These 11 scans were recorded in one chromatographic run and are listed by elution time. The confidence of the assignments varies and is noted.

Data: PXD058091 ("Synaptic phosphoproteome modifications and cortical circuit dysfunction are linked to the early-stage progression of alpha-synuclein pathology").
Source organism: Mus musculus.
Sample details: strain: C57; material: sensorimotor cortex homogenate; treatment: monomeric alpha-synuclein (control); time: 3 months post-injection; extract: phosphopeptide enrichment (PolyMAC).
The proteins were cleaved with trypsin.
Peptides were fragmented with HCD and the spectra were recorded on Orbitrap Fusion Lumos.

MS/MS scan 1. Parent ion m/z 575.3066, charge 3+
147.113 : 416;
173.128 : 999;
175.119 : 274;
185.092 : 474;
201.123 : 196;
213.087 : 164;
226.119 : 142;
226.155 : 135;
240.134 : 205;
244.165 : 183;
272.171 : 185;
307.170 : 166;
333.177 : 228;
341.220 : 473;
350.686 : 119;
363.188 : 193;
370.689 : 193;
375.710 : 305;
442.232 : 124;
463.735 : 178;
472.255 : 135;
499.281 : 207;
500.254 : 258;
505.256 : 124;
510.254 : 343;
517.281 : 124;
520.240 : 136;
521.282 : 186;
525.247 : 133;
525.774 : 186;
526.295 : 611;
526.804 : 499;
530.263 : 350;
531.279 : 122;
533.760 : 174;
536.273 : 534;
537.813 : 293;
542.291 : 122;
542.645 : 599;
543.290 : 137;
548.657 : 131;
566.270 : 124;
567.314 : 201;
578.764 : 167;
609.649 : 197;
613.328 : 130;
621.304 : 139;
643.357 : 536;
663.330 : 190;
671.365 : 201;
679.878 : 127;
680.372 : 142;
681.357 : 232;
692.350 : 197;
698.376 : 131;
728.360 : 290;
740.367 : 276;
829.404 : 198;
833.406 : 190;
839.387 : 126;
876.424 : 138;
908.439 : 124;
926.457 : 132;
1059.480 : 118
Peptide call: no reliable match

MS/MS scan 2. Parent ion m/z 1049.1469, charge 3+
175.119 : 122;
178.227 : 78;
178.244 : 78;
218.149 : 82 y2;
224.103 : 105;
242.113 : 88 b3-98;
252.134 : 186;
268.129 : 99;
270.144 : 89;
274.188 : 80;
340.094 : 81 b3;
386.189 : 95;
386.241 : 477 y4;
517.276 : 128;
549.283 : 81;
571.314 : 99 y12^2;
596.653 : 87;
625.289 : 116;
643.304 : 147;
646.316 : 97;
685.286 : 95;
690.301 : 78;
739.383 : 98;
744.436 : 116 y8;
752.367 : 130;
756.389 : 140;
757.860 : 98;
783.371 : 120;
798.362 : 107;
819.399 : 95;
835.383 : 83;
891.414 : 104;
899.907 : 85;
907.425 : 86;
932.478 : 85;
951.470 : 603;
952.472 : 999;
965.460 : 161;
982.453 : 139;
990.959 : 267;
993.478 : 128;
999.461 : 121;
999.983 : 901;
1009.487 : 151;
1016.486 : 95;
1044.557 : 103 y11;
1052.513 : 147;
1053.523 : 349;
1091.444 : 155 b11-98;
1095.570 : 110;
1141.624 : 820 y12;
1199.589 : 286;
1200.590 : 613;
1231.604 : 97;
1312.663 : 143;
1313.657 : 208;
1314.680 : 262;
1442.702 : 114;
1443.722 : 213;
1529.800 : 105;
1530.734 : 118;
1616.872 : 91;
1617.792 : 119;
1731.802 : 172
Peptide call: S(+79.97)ATPATDGRAT(+79.97)PATEESTVPATQSSALPAAK selected as M+1 (unlikely, 30%); alternatively SAT(+79.97)PATDGRAT(+79.97)PATEESTVPATQSSALPAAK selected as M+1 (unlikely, 15%); alternatively S(+79.97)ATPAT(+79.97)DGRATPATEESTVPATQSSALPAAK selected as M+1 (unlikely, 5%)

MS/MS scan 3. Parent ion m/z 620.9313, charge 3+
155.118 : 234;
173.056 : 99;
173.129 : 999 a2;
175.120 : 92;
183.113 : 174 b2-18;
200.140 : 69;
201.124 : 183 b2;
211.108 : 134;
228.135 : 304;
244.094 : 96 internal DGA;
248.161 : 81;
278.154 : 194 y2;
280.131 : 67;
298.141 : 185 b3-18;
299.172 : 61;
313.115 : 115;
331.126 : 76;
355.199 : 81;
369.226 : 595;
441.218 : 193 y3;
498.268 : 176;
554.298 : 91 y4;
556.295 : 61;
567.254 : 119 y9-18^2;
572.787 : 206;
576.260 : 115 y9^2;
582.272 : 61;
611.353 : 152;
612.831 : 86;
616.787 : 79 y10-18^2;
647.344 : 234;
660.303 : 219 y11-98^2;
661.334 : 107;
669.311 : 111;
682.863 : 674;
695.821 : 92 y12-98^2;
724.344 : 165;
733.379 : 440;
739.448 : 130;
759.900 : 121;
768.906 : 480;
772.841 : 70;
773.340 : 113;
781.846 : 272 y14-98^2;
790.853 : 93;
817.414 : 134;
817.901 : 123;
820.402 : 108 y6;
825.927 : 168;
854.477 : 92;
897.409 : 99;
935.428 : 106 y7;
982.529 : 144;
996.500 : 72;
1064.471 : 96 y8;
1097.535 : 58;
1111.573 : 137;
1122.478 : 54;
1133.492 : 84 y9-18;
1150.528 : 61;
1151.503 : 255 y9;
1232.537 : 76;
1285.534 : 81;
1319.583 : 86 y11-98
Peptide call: SLDGAS(+79.97)VSEN(+0.98)HEIYMK (likely, 80%)

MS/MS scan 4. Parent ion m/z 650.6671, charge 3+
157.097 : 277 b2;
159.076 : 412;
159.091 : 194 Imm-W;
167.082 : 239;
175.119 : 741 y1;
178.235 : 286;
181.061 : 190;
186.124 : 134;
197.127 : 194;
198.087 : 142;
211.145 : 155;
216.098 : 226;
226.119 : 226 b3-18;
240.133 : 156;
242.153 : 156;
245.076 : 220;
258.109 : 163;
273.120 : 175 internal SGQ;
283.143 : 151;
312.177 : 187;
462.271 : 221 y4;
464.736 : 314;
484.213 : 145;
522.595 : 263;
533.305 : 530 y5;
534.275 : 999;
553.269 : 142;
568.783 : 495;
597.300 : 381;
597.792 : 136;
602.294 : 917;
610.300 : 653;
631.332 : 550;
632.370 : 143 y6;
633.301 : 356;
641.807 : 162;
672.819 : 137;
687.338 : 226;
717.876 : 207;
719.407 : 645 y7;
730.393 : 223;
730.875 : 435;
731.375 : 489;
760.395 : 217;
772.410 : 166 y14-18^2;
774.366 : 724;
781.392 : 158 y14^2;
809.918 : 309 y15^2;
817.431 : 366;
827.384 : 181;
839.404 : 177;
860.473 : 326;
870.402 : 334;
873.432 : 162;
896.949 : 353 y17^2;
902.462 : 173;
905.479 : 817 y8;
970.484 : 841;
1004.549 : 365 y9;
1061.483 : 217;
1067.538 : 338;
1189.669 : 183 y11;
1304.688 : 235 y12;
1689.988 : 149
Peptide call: GVSSGQEN(+0.98)GKVWSVASTVR selected as M+1 (probable, 90%)

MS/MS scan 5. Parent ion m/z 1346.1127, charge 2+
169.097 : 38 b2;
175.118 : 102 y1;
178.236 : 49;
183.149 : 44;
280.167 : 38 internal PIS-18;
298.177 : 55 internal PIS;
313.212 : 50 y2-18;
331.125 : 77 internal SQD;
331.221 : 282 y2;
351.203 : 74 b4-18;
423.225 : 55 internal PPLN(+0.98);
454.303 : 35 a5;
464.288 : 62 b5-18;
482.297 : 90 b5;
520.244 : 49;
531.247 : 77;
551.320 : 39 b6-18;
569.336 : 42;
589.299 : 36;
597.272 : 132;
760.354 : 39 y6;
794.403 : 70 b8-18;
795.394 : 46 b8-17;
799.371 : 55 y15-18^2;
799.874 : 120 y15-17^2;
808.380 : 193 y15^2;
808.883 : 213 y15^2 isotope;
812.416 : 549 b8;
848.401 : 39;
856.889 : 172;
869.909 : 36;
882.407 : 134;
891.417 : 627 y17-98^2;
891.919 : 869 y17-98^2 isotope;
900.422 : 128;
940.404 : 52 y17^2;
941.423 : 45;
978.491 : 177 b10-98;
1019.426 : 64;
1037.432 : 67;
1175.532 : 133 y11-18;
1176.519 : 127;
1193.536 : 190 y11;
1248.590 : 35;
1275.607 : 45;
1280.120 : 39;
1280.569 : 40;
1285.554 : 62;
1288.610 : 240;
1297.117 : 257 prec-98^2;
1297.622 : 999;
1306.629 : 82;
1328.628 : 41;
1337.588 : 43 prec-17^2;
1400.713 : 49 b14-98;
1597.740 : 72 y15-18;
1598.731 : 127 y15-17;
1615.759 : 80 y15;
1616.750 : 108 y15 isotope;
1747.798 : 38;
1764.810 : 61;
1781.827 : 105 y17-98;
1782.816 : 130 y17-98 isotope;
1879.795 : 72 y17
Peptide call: APISLSQDPS(+79.97)PPLN(+0.98)GSTTSC(+57.02)GPDRR (probable, 90%)

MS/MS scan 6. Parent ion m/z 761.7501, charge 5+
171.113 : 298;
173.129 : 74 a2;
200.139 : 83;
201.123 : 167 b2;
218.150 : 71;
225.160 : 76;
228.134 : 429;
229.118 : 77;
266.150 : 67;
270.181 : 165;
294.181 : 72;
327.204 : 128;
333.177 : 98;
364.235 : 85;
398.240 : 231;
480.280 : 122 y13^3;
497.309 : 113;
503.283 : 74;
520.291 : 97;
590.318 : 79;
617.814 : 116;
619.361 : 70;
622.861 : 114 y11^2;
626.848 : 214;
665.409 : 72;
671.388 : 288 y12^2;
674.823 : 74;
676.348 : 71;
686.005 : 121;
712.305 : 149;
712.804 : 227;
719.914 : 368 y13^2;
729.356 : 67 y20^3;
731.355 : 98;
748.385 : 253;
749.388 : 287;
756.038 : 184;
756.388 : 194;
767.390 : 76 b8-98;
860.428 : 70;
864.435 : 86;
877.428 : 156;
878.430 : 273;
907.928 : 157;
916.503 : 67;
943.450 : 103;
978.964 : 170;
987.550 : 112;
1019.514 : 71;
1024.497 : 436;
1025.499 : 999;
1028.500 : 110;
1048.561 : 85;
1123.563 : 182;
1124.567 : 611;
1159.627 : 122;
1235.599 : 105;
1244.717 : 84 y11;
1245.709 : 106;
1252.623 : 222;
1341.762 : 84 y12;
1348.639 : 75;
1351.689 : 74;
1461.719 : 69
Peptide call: TVSET(+79.97)PAVPPVSEDEDDDDDATPPPVIAPRPEHTK selected as M+1 (possible, 40%); alternatively TVS(+79.97)ETPAVPPVSEDEDDDDDATPPPVIAPRPEHTK selected as M+1 (unlikely, 10%)

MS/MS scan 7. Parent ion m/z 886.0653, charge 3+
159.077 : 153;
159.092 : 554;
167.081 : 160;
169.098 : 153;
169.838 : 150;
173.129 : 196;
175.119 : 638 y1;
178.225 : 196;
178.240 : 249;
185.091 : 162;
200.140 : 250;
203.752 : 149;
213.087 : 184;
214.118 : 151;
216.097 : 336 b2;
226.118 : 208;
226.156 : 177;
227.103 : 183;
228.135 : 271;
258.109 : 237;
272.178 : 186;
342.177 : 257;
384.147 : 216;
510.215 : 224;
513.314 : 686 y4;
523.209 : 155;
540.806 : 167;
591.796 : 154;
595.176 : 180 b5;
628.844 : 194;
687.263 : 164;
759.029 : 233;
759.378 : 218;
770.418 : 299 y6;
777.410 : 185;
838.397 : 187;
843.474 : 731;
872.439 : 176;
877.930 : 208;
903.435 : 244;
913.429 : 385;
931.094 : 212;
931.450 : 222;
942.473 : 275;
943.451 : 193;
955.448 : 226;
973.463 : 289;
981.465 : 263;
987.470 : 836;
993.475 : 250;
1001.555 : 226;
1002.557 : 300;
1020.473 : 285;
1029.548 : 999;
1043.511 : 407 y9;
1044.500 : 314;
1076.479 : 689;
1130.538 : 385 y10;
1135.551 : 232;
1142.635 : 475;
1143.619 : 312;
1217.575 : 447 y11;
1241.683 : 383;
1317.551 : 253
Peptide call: TNS(+79.97)PDLDSQSLSLSSGTDQEPLQR selected as M+1 (likely, 80%)

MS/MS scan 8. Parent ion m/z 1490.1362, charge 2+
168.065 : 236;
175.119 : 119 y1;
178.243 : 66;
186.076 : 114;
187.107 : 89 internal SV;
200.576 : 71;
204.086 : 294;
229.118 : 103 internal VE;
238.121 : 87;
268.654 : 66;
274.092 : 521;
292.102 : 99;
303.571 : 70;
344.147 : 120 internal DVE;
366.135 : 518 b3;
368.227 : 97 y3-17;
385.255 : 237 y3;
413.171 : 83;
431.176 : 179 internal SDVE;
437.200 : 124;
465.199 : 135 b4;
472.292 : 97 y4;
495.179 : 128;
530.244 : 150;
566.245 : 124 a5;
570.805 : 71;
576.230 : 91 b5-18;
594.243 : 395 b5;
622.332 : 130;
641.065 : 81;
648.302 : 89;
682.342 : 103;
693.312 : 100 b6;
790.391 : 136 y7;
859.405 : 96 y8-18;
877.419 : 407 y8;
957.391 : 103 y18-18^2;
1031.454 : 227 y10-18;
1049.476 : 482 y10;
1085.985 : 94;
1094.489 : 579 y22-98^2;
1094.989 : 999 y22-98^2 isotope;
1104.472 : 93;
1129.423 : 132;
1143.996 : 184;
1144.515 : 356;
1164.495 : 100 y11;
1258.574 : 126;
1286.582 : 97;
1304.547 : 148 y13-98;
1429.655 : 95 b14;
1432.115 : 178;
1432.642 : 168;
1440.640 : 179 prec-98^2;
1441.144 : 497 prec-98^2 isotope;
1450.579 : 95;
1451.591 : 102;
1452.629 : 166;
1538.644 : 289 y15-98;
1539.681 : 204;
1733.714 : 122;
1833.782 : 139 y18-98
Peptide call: YSDVEVPASVTGHSFAS(+79.97)DGDSGTC(+57.02)SPLR selected as M+1 (probable, 90%)

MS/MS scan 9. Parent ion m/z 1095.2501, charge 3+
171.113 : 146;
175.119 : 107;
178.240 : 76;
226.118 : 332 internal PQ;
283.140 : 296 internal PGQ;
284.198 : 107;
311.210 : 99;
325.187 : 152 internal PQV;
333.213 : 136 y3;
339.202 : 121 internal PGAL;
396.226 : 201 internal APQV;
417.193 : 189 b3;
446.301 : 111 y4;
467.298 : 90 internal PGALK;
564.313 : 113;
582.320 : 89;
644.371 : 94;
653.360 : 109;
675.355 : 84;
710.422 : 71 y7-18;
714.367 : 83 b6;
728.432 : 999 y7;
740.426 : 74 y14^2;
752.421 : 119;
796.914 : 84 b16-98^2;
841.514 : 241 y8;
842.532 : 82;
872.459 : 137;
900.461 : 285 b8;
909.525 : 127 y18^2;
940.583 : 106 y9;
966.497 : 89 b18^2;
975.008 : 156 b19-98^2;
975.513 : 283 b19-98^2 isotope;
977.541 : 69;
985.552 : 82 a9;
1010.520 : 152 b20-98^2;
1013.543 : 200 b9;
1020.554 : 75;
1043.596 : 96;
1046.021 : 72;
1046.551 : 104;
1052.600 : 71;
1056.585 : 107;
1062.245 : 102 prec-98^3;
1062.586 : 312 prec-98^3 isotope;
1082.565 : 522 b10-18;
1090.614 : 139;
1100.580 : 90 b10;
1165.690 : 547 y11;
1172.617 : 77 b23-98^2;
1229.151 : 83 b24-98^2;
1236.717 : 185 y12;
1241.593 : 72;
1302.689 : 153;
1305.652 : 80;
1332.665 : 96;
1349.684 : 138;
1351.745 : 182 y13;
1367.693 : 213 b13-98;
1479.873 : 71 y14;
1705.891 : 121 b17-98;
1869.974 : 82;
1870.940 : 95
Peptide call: MERPSISVISPTS(+79.97)PGALKDAPQVLPGQLSVK selected as M+1 (likely, 80%); alternatively MERPSISVIS(+79.97)PTSPGALKDAPQVLPGQLSVK selected as M+1 (unlikely, 10%); alternatively MERPSISVISPT(+79.97)SPGALKDAPQVLPGQLSVK selected as M+1 (unlikely, 10%)

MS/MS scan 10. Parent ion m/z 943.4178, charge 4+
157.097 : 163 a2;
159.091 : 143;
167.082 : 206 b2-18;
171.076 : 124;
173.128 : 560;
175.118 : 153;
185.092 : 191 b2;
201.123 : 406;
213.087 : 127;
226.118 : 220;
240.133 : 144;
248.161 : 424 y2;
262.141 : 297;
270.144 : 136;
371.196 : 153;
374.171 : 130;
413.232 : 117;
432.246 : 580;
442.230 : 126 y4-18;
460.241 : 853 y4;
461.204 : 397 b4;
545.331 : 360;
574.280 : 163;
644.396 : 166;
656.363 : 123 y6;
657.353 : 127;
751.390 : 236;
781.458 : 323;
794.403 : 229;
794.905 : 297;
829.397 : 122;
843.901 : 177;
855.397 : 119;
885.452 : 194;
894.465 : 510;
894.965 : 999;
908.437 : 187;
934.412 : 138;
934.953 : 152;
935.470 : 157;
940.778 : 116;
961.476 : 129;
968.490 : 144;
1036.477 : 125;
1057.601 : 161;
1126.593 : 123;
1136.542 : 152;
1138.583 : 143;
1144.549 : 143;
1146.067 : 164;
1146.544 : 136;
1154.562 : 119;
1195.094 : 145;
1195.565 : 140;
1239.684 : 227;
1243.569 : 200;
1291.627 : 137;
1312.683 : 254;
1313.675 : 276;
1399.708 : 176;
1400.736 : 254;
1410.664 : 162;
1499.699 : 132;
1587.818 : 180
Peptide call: SPFEIIS(+79.97)PPAS(+79.97)PPEMTGQRVPSAPGQES(+79.97)PVPDTK (unlikely, 15%); alternatively SPFEIIS(+79.97)PPAS(+79.97)PPEMT(+79.97)GQRVPSAPGQESPVPDTK (unlikely, 15%); alternatively SPFEIIS(+79.97)PPAS(+79.97)PPEMTGQRVPS(+79.97)APGQESPVPDTK (unlikely, 10%); alternatively SPFEIIS(+79.97)PPASPPEMTGQRVPS(+79.97)APGQES(+79.97)PVPDTK (unlikely, 5%)

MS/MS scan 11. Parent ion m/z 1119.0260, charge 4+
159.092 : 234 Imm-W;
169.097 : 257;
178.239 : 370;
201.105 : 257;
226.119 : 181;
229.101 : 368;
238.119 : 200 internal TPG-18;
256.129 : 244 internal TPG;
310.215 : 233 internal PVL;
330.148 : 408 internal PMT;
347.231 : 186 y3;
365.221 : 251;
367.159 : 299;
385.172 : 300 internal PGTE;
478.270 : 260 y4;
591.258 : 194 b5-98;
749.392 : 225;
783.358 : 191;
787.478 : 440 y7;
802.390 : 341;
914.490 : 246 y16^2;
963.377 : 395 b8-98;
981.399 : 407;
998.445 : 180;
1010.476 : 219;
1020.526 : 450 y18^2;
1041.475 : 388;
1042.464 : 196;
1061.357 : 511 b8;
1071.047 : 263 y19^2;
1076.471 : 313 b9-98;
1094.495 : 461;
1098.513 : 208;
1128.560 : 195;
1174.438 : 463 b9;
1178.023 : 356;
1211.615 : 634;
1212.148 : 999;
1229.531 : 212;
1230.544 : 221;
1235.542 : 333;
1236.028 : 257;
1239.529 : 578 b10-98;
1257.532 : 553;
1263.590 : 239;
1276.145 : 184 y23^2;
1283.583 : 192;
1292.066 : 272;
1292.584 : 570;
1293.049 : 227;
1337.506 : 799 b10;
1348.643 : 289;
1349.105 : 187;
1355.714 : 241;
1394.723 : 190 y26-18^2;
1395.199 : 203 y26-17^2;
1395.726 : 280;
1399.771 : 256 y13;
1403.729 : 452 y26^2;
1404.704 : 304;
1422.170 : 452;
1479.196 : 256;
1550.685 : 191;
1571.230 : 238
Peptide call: RSDS(+79.97)YQEDIYPMTPGTEPALTPDEWLGGINRDPVLMSLK selected as M+1 (possible, 55%); alternatively RS(+79.97)DSYQEDIYPMTPGTEPALTPDEWLGGINRDPVLMSLK selected as M+1 (unlikely, 35%)